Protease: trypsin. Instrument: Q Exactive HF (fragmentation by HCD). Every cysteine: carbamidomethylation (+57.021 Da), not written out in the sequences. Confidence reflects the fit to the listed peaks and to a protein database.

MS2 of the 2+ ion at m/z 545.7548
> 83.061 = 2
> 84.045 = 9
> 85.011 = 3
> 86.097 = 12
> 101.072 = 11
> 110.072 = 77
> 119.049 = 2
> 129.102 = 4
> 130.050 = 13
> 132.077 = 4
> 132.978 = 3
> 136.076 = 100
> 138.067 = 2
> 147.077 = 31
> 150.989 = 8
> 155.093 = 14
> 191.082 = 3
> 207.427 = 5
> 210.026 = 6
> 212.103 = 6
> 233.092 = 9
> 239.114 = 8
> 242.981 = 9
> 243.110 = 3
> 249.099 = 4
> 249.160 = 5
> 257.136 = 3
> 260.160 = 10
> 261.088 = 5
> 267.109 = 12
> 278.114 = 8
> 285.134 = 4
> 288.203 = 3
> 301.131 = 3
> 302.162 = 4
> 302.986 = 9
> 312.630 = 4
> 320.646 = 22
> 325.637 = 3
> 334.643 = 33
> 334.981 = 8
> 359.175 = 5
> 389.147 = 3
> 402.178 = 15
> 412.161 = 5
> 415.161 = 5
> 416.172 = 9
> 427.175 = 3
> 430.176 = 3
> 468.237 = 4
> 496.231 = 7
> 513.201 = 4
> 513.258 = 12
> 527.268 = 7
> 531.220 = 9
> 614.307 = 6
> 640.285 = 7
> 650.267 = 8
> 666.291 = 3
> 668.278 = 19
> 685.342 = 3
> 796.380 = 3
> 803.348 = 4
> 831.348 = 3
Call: HEYTHYLQ
Confidence: 0.98
Mods: none; Bonds covered: 6 of 7; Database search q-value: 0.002; Neutral mass: 1089.495 Da
Identified fragments:
imm(E-H2O): 84.045
imm(L/I): 86.097
imm(Q): 101.072
imm(H): 110.072
y1-NH3: 130.050
imm(Y): 136.076
y1: 147.077
a2: 239.114
b2-H2O: 249.099
y2: 260.160
b2: 267.109
int HY: 301.131
b5-H2O++: 325.637
b5++: 334.643
a3: 402.178
b3-H2O: 412.161
b6++: 416.172
b3: 430.176
b4: 531.220
a5: 640.285
b5-H2O: 650.267
b5: 668.278
a6: 803.348
b6: 831.348